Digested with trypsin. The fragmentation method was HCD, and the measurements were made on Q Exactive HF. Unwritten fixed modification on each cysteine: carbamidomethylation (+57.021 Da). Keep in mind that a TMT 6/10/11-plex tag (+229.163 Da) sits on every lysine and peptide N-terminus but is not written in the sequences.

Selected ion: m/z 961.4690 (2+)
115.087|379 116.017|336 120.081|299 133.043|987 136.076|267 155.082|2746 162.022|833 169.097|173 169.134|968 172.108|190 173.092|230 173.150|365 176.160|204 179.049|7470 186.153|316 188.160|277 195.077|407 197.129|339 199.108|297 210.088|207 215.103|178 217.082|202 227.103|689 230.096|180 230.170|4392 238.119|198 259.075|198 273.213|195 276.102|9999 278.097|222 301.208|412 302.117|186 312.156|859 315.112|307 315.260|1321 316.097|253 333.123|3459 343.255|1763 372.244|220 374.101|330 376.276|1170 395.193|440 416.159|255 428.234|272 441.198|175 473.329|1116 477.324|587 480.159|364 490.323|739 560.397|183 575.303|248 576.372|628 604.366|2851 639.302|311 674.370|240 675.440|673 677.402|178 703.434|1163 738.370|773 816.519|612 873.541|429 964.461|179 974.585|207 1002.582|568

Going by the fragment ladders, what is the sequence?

Precursor m/z = 961.4690, charge = 2+, neutral mass = 1920.923 Da.

y series (read from the C-terminus; start 19.018, water plus a proton):
y1 179.049: +160.031 = C(+57.02)
y2 276.102: +97.053 = P
y3 333.123: +57.021 = G
y4 480.159: +147.036 = M(+15.99)
Step from the last y ion to MH+: 1441.77 = a gap (residues unknown)

b series | from N-terminus | start H+ (1.007):
b1 343.255: +342.248 = L/I with the terminal +229.16
b2 490.323: +147.068 = F
b3 604.366: +114.043 = N
b4 703.434: +99.068 = V
b5 816.519: +113.085 = L/I
b6 873.541: +57.022 = G
b7 1002.582: +129.041 = E

b 1002.582 plus y 480.159 differs from the neutral mass plus two protons by 440.20 = a gap (residues unknown)

Together the steps give LFNVLGE<440.20>M[Oxidation]GPC, with each open stretch written as its mass. I and L are not distinguished.

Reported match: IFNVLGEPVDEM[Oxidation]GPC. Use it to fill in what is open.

Gap 440.20 -> PVDE (440.191)
Calculated mass 1920.916 Da; observed 1920.923 Da.

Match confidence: 99%
Assignments: 179.049 -> y1; 276.102 -> y2; 333.123 -> y3; 480.159 -> y4; 343.255 -> b1; 490.323 -> b2; 604.366 -> b3; 703.434 -> b4; 816.519 -> b5; 873.541 -> b6; 1002.582 -> b7; 315.112 -> y3-H2O; 416.159 -> y4-CH4SO; 315.260 -> a1; 576.372 -> a3; 675.440 -> a4; 974.585 -> a7; 155.082 -> internal GP; 169.134 -> internal PV-CO; 197.129 -> internal PV; 199.108 -> internal EP-CO; 215.103 -> internal VD; 227.103 -> internal EP; 302.117 -> internal M[Oxidation]GP; 312.156 -> internal PVD; 441.198 -> internal EPVD; 120.081 -> imm(F); 133.043 -> imm(C(cam)); 230.170 -> cleaved tag